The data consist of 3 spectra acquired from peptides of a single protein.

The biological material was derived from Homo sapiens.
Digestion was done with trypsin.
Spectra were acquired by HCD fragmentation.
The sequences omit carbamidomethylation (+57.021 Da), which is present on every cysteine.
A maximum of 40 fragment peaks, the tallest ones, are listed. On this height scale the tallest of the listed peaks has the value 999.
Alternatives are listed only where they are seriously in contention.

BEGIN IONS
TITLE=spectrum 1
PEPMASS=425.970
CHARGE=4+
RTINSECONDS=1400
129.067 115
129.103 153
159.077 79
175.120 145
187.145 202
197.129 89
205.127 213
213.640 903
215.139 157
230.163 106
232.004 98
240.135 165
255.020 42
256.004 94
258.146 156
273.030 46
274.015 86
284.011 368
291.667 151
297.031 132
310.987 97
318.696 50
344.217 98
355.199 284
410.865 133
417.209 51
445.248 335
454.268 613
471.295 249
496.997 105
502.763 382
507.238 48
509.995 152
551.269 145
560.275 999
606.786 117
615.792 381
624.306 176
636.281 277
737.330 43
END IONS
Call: KEPVQDDSDLDRKR
Confidence: 99%
Other possibilities: none in contention
Peak assignments: 175.120 (y(1)), 230.163 (y(3)^2+), 344.217 (y(5)^2+), 445.248 (y(7)^2+), 502.763 (y(8)^2+), 560.275 (y(9)^2+), 624.306 (y(10)^2+), 258.146 (b(2)), 355.199 (b(3)), 454.268 (b(4)), 291.667 (b(5)^2+), 551.269 (y(9)-H2O^2+), 615.792 (y(10)-NH3^2+), 240.135 (b(2)-H2O), 197.129 (int. PV)

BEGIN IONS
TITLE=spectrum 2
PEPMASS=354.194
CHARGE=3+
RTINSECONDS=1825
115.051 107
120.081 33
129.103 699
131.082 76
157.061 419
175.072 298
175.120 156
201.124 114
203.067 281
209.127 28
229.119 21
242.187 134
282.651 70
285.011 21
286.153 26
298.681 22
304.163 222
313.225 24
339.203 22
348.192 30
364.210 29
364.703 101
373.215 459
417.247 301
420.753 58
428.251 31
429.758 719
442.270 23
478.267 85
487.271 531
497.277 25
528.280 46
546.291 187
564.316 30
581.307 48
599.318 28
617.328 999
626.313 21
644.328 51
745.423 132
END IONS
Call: SDLKAELER
Confidence: 99%
Other possibilities: none in contention
Peak assignments: 175.120 (y(1)), 304.163 (y(2)), 417.247 (y(3)), 209.127 (y(3)^2+), 546.291 (y(4)), 617.328 (y(5)), 745.423 (y(6)), 373.215 (y(6)^2+), 429.758 (y(7)^2+), 487.271 (y(8)^2+), 203.067 (b(2)), 644.328 (b(6)), 286.153 (y(2)-H2O), 528.280 (y(4)-H2O), 599.318 (y(5)-H2O), 364.210 (y(6)-H2O^2+), 364.703 (y(6)-NH3^2+), 420.753 (y(7)-H2O^2+), 478.267 (y(8)-H2O^2+), 497.277 (b(5)-H2O), 626.313 (b(6)-H2O), 175.072 (a(2)), 348.192 (precursor-H2O^3+), 201.124 (int. DL-CO), 229.119 (int. DL), 242.187 (int. LK), 313.225 (int. LKA), 428.251 (int. DLKA), 442.270 (int. LKAE)

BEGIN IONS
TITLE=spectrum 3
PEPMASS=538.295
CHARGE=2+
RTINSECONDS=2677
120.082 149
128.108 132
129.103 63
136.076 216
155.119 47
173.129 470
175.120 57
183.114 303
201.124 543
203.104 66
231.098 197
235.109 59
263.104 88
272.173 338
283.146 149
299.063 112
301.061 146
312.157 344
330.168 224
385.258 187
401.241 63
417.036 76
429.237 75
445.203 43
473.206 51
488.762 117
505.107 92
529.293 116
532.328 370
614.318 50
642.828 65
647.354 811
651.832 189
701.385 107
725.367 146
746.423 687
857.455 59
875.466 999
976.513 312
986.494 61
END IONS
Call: VTQ[Deamidated]VDFLPR
Confidence: 99%
Other possibilities: none in contention
Peak assignments: 175.120 (y(1)), 272.173 (y(2)), 385.258 (y(3)), 532.328 (y(4)), 647.354 (y(5)), 746.423 (y(6)), 875.466 (y(7)), 976.513 (y(8)), 488.762 (y(8)^2+), 201.124 (b(2)), 330.168 (b(3)), 429.237 (b(4)), 857.455 (y(7)-H2O), 183.114 (b(2)-H2O), 312.157 (b(3)-H2O), 173.129 (a(2)), 401.241 (a(4)), 529.293 (precursor-H2O^2+), 203.104 (int. TQ[Deamidated]-CO), 231.098 (int. TQ[Deamidated]), 235.109 (int. DF-CO), 263.104 (int. DF), 120.082 (F immonium)

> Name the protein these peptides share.
Cytoplasmic dynein 1 intermediate chain 1 (DYNC1I1, O14576).

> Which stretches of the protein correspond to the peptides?
SDLKAELER (5-13), KEPVQDDSDLDRKR (43-56), VTQVDFLPR (153-161).

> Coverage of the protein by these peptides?
The protein has 645 residues and they cover 32 of them (5%).